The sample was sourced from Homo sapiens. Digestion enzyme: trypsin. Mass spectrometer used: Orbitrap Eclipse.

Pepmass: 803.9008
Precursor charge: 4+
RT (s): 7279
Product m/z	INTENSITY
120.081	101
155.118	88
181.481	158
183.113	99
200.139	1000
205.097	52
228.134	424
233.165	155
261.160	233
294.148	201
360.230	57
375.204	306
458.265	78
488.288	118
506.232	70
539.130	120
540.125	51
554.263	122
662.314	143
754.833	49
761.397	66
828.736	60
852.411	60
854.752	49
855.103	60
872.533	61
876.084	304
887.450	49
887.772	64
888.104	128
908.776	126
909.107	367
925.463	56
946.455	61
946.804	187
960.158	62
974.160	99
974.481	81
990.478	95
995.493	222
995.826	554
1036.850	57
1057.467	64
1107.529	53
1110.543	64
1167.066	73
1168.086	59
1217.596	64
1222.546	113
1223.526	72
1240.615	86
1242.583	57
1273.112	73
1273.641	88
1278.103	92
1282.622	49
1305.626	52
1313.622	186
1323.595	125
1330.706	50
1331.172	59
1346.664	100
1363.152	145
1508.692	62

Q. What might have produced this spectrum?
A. NIFLVAATLRPETMFGQTN(+0.98)C(+57.02)WVRPDM(+15.99)K
How sure: secure

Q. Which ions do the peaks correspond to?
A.
120.08,immonium F
200.14,a2
205.10,FG internal
228.13,b2
233.17,IF-CO internal
261.16,IF internal
294.15,y2
360.23,FLV internal
375.20,b3
488.29,b4
506.23,y4
554.26,y8^2
754.83,y12^2
761.40,y6
828.74,y20^3
852.41,y21^3
876.08,y22^3
909.11,y23^3
946.80,y24^3
995.83,y25^3
1057.47,y17^2
1107.53,y8
1217.60,b21-H2O^2
1222.55,y9
1242.58,y20^2
1278.10,y21^2
1313.62,y22^2
1323.60,y10
1363.15,y23^2
1508.69,y12